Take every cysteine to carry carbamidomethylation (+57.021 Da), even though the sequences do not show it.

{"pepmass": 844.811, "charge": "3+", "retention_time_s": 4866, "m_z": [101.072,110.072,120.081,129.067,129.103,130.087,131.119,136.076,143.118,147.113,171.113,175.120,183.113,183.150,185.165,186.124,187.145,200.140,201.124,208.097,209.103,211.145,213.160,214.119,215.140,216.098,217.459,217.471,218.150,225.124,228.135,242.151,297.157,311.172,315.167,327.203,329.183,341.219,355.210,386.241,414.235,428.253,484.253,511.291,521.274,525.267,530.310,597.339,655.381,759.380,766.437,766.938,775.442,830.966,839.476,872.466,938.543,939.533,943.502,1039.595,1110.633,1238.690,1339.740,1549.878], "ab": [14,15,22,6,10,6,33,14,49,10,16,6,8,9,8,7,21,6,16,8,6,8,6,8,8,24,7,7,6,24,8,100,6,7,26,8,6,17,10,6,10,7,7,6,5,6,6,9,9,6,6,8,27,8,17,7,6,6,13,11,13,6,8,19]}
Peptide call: LQVTNVLSQPLTQATVK[GG]LEHAK
Match probability: 0.99
Theoretical neutral mass: 2531.4071 Da; Taxon: Homo sapiens; Observed mass: 2531.411 Da; Residues the ladder does not order: L1-Q2, T4-V6, L7-Q9, P10-L11
Matched peaks:
- y1 +K, 147.113
- y2 +A, 218.150
- y3 +H, 355.210
- y4 +E, 484.253
- y5 +L, 597.339
- y6 +K[GG], 839.476
- y7 +V, 938.543
- y8 +T, 1039.595
- y9 +A, 1110.633
- y10 +Q, 1238.690
- y11 +T, 1339.740
- y13 +PL, 1549.878
- y13(2+), 775.442
- y16(2+) +LSQ, 939.533
- b2 +LQ, 242.151
- b3 +V, 341.219
- b6 +TNV, 655.381
- y1-H2O, 129.103
- y1-NH3, 130.087
- y2-H2O, 200.140
- y2-NH3, 201.124
- y8-H2O(2+), 511.291
- y13-H2O(2+), 766.437
- b2-NH3, 225.124
- PL-CO internal, 183.150
- VL-CO internal, 185.165
- NV-CO internal, 186.124
- LT-CO internal, 187.145
- HA internal, 209.103
- PL internal, 211.145
- VL internal, 213.160
- NV internal, 214.119
- LT internal, 215.140
- TN internal, 216.098
- QV internal, 228.135
- VTN-H2O internal, 297.157
- QVT-H2O internal, 311.172
- VTN internal, 315.167
- NVL internal, 327.203
- QVT internal, 329.183
- VTNV internal, 414.235
- TNVL internal, 428.253
- Imm-Q, 101.072
- Imm-H, 110.072
- y13-H2O(2+) isotope, 766.938

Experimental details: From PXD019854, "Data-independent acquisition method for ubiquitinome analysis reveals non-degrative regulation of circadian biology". This sample is of Homo sapiens origin. Sample details: strain: U2OS; material: cells; treatment: MG132 (proteasome inhibitor); dose: 10 µM; time: 4 h; medium: DMEM with 10% fetal bovine serum; extract: diGly (K-ε-GG) antibody enrichment; fraction: pool P2. Digestion: trypsin. Peptides were fragmented with HCD and the spectra were recorded on Q Exactive.